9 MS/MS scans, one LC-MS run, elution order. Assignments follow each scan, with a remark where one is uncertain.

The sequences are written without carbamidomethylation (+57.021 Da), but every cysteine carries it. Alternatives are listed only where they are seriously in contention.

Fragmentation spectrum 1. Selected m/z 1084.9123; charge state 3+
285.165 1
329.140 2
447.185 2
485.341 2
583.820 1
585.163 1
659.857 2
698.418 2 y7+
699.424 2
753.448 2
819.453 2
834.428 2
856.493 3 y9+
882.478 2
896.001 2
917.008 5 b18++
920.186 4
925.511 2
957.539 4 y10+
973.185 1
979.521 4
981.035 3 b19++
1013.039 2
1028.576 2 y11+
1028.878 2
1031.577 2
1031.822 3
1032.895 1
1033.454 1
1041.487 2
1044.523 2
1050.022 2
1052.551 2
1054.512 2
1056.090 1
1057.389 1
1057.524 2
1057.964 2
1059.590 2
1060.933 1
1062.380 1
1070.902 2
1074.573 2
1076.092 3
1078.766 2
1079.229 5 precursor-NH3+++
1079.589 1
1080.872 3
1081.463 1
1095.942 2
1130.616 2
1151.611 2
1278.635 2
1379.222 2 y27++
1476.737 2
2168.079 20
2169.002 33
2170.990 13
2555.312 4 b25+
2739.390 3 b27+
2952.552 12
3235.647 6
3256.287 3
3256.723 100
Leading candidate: VAEPVKQEAPKPVEAASTQTYATGTPSPAAKK
Probability: 90%

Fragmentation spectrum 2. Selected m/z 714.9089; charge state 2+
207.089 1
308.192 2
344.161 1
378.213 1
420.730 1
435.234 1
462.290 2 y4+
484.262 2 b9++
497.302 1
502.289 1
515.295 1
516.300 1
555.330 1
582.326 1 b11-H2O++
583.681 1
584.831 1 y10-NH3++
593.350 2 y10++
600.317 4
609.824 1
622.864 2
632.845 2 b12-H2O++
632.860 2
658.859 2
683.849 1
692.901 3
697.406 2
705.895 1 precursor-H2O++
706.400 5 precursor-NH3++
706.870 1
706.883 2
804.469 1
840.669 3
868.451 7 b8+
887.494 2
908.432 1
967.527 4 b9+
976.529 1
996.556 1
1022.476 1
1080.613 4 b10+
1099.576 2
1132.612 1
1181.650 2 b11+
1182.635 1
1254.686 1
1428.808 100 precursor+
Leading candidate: SGVPREEIVLTTK
Probability: 90%

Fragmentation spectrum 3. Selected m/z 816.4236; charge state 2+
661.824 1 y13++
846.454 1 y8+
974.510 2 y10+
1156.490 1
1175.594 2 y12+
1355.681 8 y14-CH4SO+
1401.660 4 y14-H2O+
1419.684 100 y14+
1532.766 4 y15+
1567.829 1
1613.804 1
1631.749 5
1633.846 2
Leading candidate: VLPM(ox)NSGAEAVETAVK
Probability: 90%

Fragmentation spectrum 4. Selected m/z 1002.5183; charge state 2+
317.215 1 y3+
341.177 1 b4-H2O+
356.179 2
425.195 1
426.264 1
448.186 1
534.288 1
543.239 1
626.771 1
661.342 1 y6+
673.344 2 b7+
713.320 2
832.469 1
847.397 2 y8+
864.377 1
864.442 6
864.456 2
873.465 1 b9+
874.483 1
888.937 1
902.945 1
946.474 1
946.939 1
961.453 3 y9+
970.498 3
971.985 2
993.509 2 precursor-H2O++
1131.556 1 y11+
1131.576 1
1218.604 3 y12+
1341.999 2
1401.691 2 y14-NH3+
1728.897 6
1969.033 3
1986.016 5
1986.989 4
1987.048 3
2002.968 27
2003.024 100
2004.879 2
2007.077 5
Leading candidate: AISSLNSLSGLNADENTGIK
Probability: 90%

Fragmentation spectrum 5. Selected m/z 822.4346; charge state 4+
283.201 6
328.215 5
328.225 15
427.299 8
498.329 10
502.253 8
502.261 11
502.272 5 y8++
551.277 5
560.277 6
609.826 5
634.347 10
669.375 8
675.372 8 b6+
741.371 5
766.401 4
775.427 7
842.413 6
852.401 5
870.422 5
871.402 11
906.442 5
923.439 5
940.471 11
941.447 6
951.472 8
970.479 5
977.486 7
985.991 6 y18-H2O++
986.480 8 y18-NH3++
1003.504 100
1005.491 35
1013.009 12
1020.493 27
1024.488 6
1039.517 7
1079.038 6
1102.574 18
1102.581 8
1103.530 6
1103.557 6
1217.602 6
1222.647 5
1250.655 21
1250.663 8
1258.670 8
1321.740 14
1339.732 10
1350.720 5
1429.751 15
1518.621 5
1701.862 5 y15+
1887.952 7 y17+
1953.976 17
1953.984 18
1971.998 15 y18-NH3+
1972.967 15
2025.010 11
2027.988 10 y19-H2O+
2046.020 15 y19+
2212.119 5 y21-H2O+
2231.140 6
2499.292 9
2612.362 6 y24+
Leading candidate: VVIAYEPVWAIGTGETATPEQAQEIHAHIR
Probability: 60%

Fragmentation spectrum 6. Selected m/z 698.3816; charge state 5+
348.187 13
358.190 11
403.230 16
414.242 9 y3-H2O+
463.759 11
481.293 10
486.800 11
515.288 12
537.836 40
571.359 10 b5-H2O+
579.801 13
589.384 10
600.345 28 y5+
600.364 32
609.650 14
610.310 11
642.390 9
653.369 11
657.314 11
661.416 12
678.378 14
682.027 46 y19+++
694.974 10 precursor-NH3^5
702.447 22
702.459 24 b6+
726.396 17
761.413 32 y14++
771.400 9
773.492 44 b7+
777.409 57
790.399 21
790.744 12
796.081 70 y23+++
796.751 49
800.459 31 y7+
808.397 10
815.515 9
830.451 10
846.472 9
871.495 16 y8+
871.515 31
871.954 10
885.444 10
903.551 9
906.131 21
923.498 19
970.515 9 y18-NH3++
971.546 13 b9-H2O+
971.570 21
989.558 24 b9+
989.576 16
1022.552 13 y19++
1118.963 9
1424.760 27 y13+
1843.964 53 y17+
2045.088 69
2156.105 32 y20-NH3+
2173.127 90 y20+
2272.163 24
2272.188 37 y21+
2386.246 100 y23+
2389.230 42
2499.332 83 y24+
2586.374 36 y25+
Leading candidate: LKVFTLAESLGGVESLANHPALMTHASIPAEKR
Probability: 90%

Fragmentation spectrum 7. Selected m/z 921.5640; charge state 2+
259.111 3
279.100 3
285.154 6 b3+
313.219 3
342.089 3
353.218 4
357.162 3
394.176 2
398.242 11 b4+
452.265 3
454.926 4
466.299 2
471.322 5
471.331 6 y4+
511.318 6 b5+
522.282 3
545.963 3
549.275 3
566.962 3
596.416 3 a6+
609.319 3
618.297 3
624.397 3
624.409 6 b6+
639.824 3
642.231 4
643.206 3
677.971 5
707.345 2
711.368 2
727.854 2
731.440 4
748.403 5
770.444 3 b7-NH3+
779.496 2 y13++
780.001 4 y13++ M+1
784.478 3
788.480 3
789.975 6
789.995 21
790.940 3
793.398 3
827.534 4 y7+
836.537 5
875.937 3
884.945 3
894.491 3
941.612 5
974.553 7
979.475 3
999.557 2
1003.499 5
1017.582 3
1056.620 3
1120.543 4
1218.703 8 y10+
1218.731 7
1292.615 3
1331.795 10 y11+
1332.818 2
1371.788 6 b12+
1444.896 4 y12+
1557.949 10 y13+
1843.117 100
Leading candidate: NGLLIIYDLIKDPVKK
Probability: 90%

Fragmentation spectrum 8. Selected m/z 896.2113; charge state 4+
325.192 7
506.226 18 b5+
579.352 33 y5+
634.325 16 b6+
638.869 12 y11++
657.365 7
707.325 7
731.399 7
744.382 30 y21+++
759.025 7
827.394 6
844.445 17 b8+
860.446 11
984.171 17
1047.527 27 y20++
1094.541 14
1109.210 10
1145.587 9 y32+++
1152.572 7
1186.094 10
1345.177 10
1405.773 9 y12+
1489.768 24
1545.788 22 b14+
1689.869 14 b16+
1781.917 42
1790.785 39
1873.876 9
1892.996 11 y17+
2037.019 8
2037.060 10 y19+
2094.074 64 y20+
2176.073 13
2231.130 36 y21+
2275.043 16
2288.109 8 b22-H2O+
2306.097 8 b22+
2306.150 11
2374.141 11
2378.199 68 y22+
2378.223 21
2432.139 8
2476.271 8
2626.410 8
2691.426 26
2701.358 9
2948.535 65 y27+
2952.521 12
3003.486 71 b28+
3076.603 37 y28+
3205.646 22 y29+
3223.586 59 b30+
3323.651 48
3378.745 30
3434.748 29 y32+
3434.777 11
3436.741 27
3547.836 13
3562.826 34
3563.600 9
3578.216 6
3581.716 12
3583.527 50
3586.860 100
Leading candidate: FGTAEKPINFVFHGGSGSTLEEIREAIDYGVIK
Probability: 90%

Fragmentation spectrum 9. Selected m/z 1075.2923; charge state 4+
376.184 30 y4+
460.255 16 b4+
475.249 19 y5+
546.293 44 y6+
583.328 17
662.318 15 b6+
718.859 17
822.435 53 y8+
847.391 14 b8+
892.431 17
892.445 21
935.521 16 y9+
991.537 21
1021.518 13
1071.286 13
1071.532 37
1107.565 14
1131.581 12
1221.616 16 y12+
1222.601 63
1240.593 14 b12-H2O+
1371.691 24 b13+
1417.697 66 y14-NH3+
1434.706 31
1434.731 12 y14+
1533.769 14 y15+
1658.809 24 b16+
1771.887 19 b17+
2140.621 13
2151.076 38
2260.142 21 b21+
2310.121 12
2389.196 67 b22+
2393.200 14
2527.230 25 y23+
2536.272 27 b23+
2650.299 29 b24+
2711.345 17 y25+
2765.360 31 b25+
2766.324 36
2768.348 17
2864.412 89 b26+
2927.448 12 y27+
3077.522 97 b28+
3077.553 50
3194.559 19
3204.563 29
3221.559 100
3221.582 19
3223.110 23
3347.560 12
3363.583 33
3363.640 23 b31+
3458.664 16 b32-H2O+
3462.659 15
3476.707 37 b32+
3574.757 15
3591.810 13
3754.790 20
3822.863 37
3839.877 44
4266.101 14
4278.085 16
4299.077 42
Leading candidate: VFNVSDNANPSLISEAIFNKVEFNDVNVDNGILYAVGGDK
Probability: 90%

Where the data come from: Source species: Chryseobacterium nematophagum. Recorded for this sample: material: culture supernatant (secreted proteins); genotype: wild type; time: overnight culture; extract: TCA precipitation. Protease for the digest: trypsin. Spectra from timsTOF HT.